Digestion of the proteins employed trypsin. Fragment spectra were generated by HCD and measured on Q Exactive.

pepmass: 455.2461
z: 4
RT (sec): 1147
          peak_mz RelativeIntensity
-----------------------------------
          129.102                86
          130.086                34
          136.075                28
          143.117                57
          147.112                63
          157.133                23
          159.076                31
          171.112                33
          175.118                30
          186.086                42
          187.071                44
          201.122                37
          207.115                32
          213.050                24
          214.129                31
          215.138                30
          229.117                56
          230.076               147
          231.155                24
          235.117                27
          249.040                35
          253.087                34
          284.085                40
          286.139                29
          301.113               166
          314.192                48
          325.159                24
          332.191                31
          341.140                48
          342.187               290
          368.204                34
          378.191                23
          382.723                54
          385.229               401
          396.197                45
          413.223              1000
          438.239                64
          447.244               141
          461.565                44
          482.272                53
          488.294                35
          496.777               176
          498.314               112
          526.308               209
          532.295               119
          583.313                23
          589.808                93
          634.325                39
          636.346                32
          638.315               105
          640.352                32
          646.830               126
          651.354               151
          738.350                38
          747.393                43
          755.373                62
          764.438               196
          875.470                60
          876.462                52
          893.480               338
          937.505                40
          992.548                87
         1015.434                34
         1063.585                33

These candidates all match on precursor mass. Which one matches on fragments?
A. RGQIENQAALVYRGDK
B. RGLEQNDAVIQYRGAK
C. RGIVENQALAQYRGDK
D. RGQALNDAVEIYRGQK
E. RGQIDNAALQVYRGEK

RGQALNDAVEIYRGQK (D).

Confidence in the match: 0.99
Peak annotations:
* 147.11 = y1
* 332.19 = y3
* 488.29 = y4
* 651.35 = y5
* 764.44 = y6
* 382.72 = y6(2+)
* 893.48 = y7
* 447.24 = y7(2+)
* 992.55 = y8
* 496.78 = y8(2+)
* 1063.59 = y9
* 532.30 = y9(2+)
* 589.81 = y10(2+)
* 646.83 = y11(2+)
* 214.13 = b2
* 342.19 = b3
* 413.22 = b4
* 207.12 = b4(2+)
* 526.31 = b5
* 640.35 = b6
* 755.37 = b7
* 378.19 = b7(2+)
* 129.10 = y1-H2O
* 130.09 = y1-NH3
* 634.33 = y5-NH3
* 875.47 = y7-H2O
* 438.24 = y7-H2O(2+)
* 638.32 = y11-NH3(2+)
* 325.16 = b3-NH3
* 396.20 = b4-NH3
* 738.35 = b7-NH3
* 314.19 = a3
* 385.23 = a4
* 498.31 = a5
* 143.12 = internal AV-CO
* 159.08 = internal DA-CO
* 171.11 = internal AV
* 186.09 = internal GQ
* 187.07 = internal DA
* 201.12 = internal VE-CO
* 229.12 = internal VE
* 230.08 = internal ND
* 286.14 = internal DAV
* 301.11 = internal NDA
* 136.08 = imm(Y)